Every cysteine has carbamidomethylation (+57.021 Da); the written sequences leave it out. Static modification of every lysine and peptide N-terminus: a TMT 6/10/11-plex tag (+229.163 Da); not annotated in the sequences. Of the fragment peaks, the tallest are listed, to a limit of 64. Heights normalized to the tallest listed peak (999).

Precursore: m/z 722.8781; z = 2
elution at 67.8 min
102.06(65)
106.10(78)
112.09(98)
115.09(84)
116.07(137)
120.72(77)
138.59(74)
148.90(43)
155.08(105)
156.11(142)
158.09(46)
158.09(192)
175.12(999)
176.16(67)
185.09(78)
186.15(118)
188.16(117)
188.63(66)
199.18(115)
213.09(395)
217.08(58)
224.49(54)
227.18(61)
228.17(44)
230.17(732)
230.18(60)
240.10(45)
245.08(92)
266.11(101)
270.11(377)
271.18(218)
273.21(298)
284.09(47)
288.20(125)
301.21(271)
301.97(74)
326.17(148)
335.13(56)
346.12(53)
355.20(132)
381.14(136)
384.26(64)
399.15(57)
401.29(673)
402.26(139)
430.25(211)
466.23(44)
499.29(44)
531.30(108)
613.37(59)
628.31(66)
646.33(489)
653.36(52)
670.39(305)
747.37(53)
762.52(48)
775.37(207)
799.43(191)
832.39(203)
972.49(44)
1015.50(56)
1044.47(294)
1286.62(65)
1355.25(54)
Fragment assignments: 175.12 [y1]; 288.20 [y2]; 401.29 [y3]; 613.37 [y5]; 670.39 [y6]; 799.43 [y7]; 1015.50 [y9]; 301.21 [b1]; 430.25 [b2]; 531.30 [b3]; 646.33 [b4]; 775.37 [b5]; 832.39 [b6]; 1044.47 [b8]; 158.09 [y1-NH3]; 271.18 [y2-NH3]; 384.26 [y3-NH3]; 499.29 [y4-NH3]; 653.36 [y6-NH3]; 628.31 [b4-H2O]; 273.21 [a1]; 402.26 [a2]; 747.37 [a5]; 155.08 [int GP]; 185.09 [int PD-CO]; 199.18 [int IL-CO]; 213.09 [int PD]; 217.08 [int TD]; 227.18 [int IL]; 245.08 [int DE]; 270.11 [int GPD]; 326.17 [int PDI]; 346.12 [int ETD]; 399.15 [int DEGP]; 102.06 [Imm-E]; 112.09 [Imm-R-NH3]; 230.17 [whole tag]
Proposed sequence: AETDEGPDILR
Reliability: 99%
Other possibilities: none found
Modifications: only the fixed ones | Formula: C58[13C]4H102N15[15N]O23 | Theoretical neutral mass: 1443.7408 Da | Error: +0.6 ppm | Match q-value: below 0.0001 | Protein match: Protein transport protein SEC23 (Sec23, A0A0B4K5Z8) | Position in protein: 542-552 | Organism: Drosophila melanogaster | Order not fixed by the main ion series: P7-D8

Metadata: Sample: Drosophila melanogaster. Sample details: material: whole embryos; time: 3-5 h after egg laying (post-MZT); extract: iPOND streptavidin pull-down of EdU-labelled nascent chromatin; multiplexed conditions: EdU pulse and thymidine chase replicates. Cleaved with trypsin. Which fragmentation method? HCD.